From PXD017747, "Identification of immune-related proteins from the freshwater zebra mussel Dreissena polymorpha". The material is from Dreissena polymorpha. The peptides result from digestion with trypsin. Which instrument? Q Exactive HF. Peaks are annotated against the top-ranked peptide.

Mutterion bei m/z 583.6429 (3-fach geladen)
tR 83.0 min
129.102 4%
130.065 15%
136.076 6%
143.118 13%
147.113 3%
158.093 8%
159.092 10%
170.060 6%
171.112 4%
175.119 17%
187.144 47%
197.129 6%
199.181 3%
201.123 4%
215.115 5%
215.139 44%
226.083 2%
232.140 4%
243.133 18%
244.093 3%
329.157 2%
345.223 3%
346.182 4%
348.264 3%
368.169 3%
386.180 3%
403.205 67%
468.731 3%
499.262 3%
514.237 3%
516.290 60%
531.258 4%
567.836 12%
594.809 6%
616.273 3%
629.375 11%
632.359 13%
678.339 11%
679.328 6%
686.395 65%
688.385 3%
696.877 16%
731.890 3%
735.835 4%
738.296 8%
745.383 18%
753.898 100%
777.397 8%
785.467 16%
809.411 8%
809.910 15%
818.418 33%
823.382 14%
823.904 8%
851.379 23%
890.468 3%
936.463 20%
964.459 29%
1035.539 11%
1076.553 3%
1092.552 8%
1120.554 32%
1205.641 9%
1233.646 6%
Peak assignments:
175.119: y1 +R
232.140: y2 +G
346.182: y3 +N
403.205: y4 +G
516.290: y5 +L
629.375: y6 +I
686.395: y7 +G
785.467: y8 +V
632.359: y12++
696.877: y13++ +E
753.898: y14++ +N
818.418: y15++ +E
243.133: b2 +LE
738.296: b6
851.379: b7 +L
964.459: b8 +L
1120.554: b10 +VG
1233.646: b11 +I
158.093: y1-NH3
215.115: y2-NH3
329.157: y3-NH3
386.180: y4-NH3
499.262: y5-NH3
745.383: y14-NH3++
809.411: y15-H2O++
809.910: y15-NH3++
215.139: a2
823.382: a7
936.463: a8
1092.552: a10
1205.641: a11
143.118: int. GI-CO
171.112: int. GI
226.083: int. EN-H2O
244.093: int. EN
Leading candidate: LENEETLLVGILGNGR, carrying a sodium ion in place of a proton (+21.982 Da) at an undetermined site
Estimated confidence: highly likely
Measured neutral mass: 1747.907 Da